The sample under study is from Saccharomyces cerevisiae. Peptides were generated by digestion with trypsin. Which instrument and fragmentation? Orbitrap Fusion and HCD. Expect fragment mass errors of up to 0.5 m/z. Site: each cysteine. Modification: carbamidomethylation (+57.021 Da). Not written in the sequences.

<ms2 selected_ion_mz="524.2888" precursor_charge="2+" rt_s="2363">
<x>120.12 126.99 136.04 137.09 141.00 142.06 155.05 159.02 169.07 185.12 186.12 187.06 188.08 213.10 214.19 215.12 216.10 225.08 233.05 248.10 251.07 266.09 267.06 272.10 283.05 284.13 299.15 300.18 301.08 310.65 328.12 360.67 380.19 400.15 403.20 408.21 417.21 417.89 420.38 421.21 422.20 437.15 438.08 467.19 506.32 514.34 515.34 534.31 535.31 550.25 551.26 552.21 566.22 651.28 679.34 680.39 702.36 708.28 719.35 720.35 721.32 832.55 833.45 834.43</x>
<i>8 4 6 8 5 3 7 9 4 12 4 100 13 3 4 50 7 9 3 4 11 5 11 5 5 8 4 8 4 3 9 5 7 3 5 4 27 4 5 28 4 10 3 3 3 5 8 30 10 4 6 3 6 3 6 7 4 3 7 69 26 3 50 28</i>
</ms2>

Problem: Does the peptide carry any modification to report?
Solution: Yes. On the peptide: a heavy SILAC label on K8.

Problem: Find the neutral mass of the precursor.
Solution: 1046.563 Da, calculated as (m/z − 1.00728) × 2.

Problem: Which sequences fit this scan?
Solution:
1. DVIWLHEK[+8.0142] (99%)

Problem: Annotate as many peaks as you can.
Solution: y1-18 at 137.09 | y1 at 155.05 | Imm-W at 159.02 | a2 at 187.06 | b2 at 215.12 | y2-18 at 266.09 | y2-17 at 267.06 | y2 at 284.13 | a3 at 300.18 | b3 at 328.12 | y5(2+) at 360.67 | y3-18 at 403.20 | y6(2+) at 417.21 | y3 at 421.21 | y3 iso1 at 422.20 | b4 at 514.34 | y4 at 534.31 | y4 iso1 at 535.31 | y5-18 at 702.36 | y5 at 720.35 | y5 iso1 at 721.32 | y6 at 833.45 | y6 iso1 at 834.43

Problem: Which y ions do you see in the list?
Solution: y1, y2, y3, y4, y5 and y6.